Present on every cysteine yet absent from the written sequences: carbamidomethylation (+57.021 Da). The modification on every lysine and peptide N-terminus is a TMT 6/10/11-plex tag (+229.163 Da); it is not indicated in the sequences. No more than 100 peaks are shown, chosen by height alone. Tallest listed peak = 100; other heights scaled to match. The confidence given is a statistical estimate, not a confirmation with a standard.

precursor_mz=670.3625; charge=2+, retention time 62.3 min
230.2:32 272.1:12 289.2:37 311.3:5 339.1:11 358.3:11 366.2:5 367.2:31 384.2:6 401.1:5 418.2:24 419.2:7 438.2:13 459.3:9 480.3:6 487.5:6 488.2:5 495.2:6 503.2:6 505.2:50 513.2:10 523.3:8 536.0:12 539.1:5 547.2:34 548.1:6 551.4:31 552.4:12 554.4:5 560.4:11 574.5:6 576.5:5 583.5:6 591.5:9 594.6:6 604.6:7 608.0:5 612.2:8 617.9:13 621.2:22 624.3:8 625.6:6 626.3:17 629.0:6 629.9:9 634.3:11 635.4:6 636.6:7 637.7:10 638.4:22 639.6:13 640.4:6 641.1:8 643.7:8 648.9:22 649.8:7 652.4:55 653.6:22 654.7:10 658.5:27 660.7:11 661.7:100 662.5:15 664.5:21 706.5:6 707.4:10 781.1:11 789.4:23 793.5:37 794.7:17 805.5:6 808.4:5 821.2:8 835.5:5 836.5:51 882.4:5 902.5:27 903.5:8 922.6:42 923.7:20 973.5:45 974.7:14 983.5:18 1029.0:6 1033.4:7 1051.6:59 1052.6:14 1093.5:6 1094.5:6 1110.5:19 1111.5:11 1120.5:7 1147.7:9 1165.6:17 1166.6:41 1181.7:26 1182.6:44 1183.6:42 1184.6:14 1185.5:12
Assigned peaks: 289.2 -> y2 | 418.2 -> y3 | 547.2 -> y4 | 789.4 -> y6 | 902.5 -> y7 | 973.5 -> y8 | 487.5 -> y8 2+ | 367.2 -> b1 | 438.2 -> b2 | 551.4 -> b3 | 664.5 -> b4 | 793.5 -> b5 | 922.6 -> b6 | 1051.6 -> b7 | 1165.6 -> b8 | 272.1 -> y2-NH3 | 401.1 -> y3-NH3 | 1147.7 -> b8-H2O | 523.3 -> a3 | 661.7 -> precursor-H2O 2+ | 419.2 -> y3 M+1 | 548.1 -> y4 M+1 | 552.4 -> b3 M+1 | 794.7 -> b5 M+1 | 903.5 -> y7 M+1 | 923.7 -> b6 M+1 | 974.7 -> y8 M+1 | 1052.6 -> b7 M+1
Rank 1: HALLEEENR, very high
Chemical formula: C54[13C]4H95N16[15N]O19
Calculated mass: 1338.7095 Da
Precursor mass error: +0.7 ppm
Share of listed intensity explained: 42%
Bond coverage: 8 of 8
Species: Homo sapiens
Precursor neutral mass: 1338.710 Da

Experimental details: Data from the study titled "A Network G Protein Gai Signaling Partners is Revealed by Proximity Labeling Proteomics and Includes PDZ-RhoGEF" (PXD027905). Derived from Homo sapiens. The proteins were cleaved with trypsin. Peptides were fragmented with CID and the spectra were recorded on Orbitrap Fusion. Fragments were measured at unit resolution, so match them within 0.5 m/z.